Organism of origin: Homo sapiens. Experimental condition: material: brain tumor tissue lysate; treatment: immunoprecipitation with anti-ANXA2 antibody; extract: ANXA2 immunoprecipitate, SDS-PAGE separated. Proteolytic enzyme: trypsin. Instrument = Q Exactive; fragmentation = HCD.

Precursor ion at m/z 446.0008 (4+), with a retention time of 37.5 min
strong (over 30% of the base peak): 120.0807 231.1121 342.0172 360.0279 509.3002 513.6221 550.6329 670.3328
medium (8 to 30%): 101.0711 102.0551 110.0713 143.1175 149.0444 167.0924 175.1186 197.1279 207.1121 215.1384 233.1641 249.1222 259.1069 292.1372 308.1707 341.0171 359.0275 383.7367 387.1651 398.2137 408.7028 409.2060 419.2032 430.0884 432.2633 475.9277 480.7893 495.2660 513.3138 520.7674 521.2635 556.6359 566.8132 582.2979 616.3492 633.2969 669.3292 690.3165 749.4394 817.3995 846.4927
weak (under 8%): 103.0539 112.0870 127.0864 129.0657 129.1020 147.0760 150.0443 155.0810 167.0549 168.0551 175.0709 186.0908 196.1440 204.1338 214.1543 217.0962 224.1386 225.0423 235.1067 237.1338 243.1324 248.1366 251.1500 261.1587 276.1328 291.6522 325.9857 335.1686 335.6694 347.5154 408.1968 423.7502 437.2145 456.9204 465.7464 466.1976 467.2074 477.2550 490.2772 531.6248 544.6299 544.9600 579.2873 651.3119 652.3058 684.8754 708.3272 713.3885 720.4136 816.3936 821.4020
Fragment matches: -
Plausible peptides: not identified